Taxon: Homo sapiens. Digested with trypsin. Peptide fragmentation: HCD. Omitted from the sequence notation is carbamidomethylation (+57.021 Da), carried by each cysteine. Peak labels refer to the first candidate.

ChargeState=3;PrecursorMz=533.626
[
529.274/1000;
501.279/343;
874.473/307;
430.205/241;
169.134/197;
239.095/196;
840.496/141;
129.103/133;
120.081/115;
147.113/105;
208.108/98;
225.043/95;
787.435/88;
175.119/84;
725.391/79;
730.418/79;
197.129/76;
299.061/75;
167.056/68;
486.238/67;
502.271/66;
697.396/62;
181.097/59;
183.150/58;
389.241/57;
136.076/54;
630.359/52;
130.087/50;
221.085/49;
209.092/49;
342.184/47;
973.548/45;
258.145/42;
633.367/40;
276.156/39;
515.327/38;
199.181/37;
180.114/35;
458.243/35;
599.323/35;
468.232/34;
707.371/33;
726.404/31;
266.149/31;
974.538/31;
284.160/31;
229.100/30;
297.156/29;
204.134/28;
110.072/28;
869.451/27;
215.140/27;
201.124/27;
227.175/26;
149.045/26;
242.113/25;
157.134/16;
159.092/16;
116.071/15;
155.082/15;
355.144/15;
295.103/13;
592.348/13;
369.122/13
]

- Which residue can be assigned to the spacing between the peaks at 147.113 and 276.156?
  A gap of 129.043 fits glutamate (E), residue mass 129.043.

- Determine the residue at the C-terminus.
  Lysine (K)

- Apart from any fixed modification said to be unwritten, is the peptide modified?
  Nope.

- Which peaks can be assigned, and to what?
  - y1+ +K, 147.113
- y2+ +E, 276.156
- y3+ +I, 389.241
- y5+ +ML, 633.367
- y6+ +P, 730.418
- y7+ +G, 787.435
- y8+ +S, 874.473
- y9+ +V, 973.548
- b4+, 430.205
- b5+ +V, 529.274
- b7+ +PV, 725.391
- b9+ +SG, 869.451
- y1-H2O+, 129.103
- y1-NH3+, 130.087
- y2-H2O+, 258.145
- a5+, 501.279
- a7+, 697.396
- GP internal, 155.082
- VP-CO internal, 169.134
- VP internal, 197.129
- LI-CO internal, 199.181
- LI internal, 227.175
- PM internal, 229.100
- SGP internal, 242.113
- PVS-H2O internal, 266.149
- PVS internal, 284.160
- PML internal, 342.184

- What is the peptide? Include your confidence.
  1. RSEGVPVSGPMLIEK: 0.99

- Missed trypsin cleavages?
  Missed cleavage count: 1; located after R1.

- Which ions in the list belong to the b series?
  b4, b5, b7 and b9.

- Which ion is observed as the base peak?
  The peak at m/z 529.274 is b5+: the first 5 residues (RSEGV), charge 1+.

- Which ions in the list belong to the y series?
  y1, y2, y3, y5, y6, y7, y8 and y9.